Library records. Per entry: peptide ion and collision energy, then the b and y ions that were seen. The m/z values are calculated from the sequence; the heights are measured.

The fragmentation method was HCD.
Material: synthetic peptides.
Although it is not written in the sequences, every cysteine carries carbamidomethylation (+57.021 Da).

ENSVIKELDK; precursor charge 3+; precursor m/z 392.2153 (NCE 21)
147.113:9 (y1), 188.116:1 (y3++), 244.093:1 (b2), 262.140:8 (y2), 316.684:41 (y5++)
373.226:100 (y6++), 375.224:11 (y3), 422.761:19 (y7++), 466.277:54 (y8++), 504.266:20 (y4)
523.298:16 (y9++), 632.361:8 (y5), 671.372:1 (b6), 745.445:5 (y6)

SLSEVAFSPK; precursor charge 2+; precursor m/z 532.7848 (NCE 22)
147.113:4 (y1), 201.123:64 (b2), 244.166:6 (y2), 288.155:9 (b3), 331.198:17 (y3)
417.198:6 (b4), 432.727:16 (y8++), 478.266:10 (y4), 489.269:5 (y9++), 516.266:12 (b5)
549.303:26 (y5), 587.304:8 (b6), 648.372:24 (y6), 734.372:4 (b7), 777.414:13 (y7)
864.446:100 (y8)

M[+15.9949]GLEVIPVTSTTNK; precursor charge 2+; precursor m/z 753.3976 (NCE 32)
147.113:1 (y1), 205.064:26 (b2), 261.156:3 (y2), 318.148:47 (b3), 362.203:5 (y3)
424.230:2 (y8++), 447.191:29 (b4), 463.251:6 (y4), 480.772:1 (y9++), 530.306:1 (y10++)
546.259:23 (b5), 550.283:9 (y5), 651.331:15 (y6), 659.343:4 (b6), 750.399:3 (y7)
756.396:1 (b7), 847.452:100 (y8), 855.464:1 (b8), 956.512:1 (b9), 960.536:28 (y9)
1059.604:14 (y10), 1144.592:1 (b11), 1188.647:17 (y11), 1301.731:2 (y12), 1358.753:1 (y13)

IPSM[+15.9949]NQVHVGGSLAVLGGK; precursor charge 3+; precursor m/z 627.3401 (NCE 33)
147.113:14 (y1), 204.134:17 (y2), 211.144:11 (b2), 261.156:53 (y3), 374.240:49 (y4)
462.224:24 (b8++), 473.308:15 (y5), 511.758:1 (b9++), 544.345:15 (y6), 547.819:21 (y12++)
597.354:3 (y13++), 612.296:12 (b12++), 657.429:2 (y7), 668.838:6 (b13++), 687.313:7 (b6)
704.356:15 (b14++), 718.404:14 (y15++), 744.461:5 (y8), 753.890:6 (b15++), 786.381:20 (b7)
791.922:18 (y16++), 801.483:17 (y9), 835.438:55 (y17++), 858.504:100 (y10), 883.965:31 (y18++)
923.440:5 (b8), 957.573:43 (y11), 1094.632:29 (y12), 1193.700:5 (y13)

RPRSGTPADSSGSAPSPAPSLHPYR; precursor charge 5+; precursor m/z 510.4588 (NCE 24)
175.119:2 (y1), 328.185:1 (b6++), 346.522:9 (y9+++), 407.884:87 (y11+++), 412.230:3 (b8++)
419.537:6 (b13+++), 431.563:3 (y12+++), 435.235:52 (y3), 443.216:2 (b14+++), 469.744:19 (b9++)
470.754:11 (y8++), 475.567:4 (b15+++), 504.578:7 (b16+++), 513.260:17 (b10++), 519.280:100 (y9++)
556.776:11 (b11++), 562.796:27 (y10++), 572.294:7 (y4), 585.286:32 (b12++), 611.322:96 (y11++)
628.803:64 (b13++), 646.841:4 (y12++), 664.321:96 (b14++), 690.357:2 (y13++), 756.363:3 (b16++)
772.410:2 (y6), 869.463:18 (y7), 940.500:3 (y8), 1037.553:7 (y9)

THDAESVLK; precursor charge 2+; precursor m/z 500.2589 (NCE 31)
147.113:40 (y1), 239.114:77 (b2), 260.197:28 (y2), 354.141:10 (b3), 359.265:2 (y3)
425.178:5 (b4), 446.297:9 (y4), 449.735:78 (y8++), 554.221:11 (b5), 575.340:5 (y5)
641.253:14 (b6), 646.377:22 (y6), 740.321:27 (b7), 761.404:100 (y7), 853.405:8 (b8)
898.463:2 (y8)

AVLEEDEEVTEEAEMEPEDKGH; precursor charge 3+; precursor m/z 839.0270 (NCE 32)
156.077:16 (y1), 171.113:65 (b2), 213.098:12 (y2), 284.197:18 (b3), 341.193:20 (y3)
341.661:8 (y6++), 413.239:5 (b4), 456.220:13 (y4), 542.282:1 (b5), 585.263:3 (y5)
682.315:100 (y6), 700.785:2 (y12++), 751.309:9 (y13++), 800.843:6 (y14++), 811.358:15 (y7)
865.365:6 (y15++), 915.394:3 (b8), 929.886:5 (y16++), 942.399:22 (y8), 987.399:9 (y17++)
1014.463:1 (b9), 1051.921:10 (y18++), 1071.441:17 (y9), 1116.442:7 (y19++), 1142.478:21 (y10)
1172.984:5 (y20++), 1271.521:14 (y11), 1400.563:10 (y12), 1501.611:21 (y13), 1600.680:5 (y14)

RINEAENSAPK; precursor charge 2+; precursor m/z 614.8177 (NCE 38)
147.113:15 (y1), 244.166:100 (y2), 315.203:5 (y3), 402.235:3 (y4), 457.720:7 (b8++)
513.278:7 (b4), 584.315:9 (b5), 713.358:21 (b6), 827.401:11 (b7), 914.433:24 (b8)
985.470:46 (b9)

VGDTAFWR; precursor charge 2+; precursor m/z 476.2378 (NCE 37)
157.097:21 (b2), 175.119:29 (y1), 272.124:9 (b3), 361.198:13 (y2), 508.267:26 (y3)
579.304:35 (y4), 680.352:70 (y5), 777.357:3 (b7), 795.378:35 (y6), 852.400:100 (y7)

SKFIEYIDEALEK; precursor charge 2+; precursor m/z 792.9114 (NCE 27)
147.113:14 (y1), 216.134:100 (b2), 276.155:15 (y2), 363.203:61 (b3), 389.239:10 (y3)
460.277:14 (y4), 476.287:42 (b4), 589.319:24 (y5), 605.329:24 (b5), 685.348:3 (y11++)
704.346:32 (y6), 749.395:10 (y12++), 768.393:15 (b6), 817.430:35 (y7), 881.477:11 (b7)
980.494:74 (y8), 996.504:11 (b8), 1109.536:100 (y9), 1125.546:5 (b9), 1196.583:10 (b10)
1222.620:73 (y10), 1309.667:9 (b11), 1369.689:97 (y11), 1438.710:7 (b12)

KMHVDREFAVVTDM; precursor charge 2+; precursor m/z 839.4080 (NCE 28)
150.058:11 (y1), 265.085:20 (y2), 366.133:17 (y3), 397.202:8 (b3), 465.201:10 (y4)
557.777:50 (b9++), 564.270:7 (y5), 607.311:100 (b10++), 635.307:14 (y6), 656.845:80 (b11++)
707.369:42 (b12++), 764.882:54 (b13++), 1043.509:10 (b8), 1114.546:19 (b9), 1213.615:29 (b10)
1312.683:12 (b11)

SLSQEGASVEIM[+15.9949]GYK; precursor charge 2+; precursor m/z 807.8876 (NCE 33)
147.113:14 (y1), 201.123:84 (b2), 288.155:17 (b3), 310.176:7 (y2), 367.198:38 (y3)
416.214:8 (b4), 514.233:49 (y4), 545.257:16 (b5), 602.278:2 (b6), 627.317:34 (y5)
673.315:4 (b7), 756.360:51 (y6), 855.428:32 (y7), 942.460:82 (y8), 1013.497:29 (y9)
1070.519:100 (y10), 1199.561:53 (y11), 1327.620:4 (y12), 1414.652:8 (y13)

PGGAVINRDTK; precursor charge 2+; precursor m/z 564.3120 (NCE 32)
147.113:27 (y1), 155.081:31 (b2), 212.103:37 (b3), 248.160:88 (y2), 283.140:83 (b4)
382.208:42 (b5), 383.222:6 (b8++), 440.735:15 (b9++), 487.275:23 (y9++), 491.259:9 (b10++)
495.293:7 (b6), 515.786:42 (y10++), 519.289:9 (y4), 633.331:45 (y5), 746.416:93 (y6)
765.437:6 (b8), 845.484:62 (y7), 880.464:100 (b9), 916.521:16 (y8), 973.543:38 (y9)
981.511:12 (b10), 1030.564:97 (y10)

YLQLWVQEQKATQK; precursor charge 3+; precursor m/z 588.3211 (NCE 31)
147.113:21 (y1), 275.171:10 (y2), 277.155:60 (b2), 352.208:1 (y6++), 376.219:19 (y3)
405.213:44 (b3), 416.730:3 (y7++), 447.256:21 (y4), 480.759:27 (y8++), 518.297:7 (b4)
530.293:58 (y9++), 575.351:15 (y5), 623.333:100 (y10++), 679.875:95 (y11++), 694.372:1 (b11++)
703.410:15 (y6), 743.904:89 (y12++), 744.896:33 (b12++), 800.446:27 (y13++), 803.445:2 (b6)
832.452:30 (y7), 931.504:1 (b7), 960.511:41 (y8), 1059.579:31 (y9), 1245.659:16 (y10)
1358.743:3 (y11)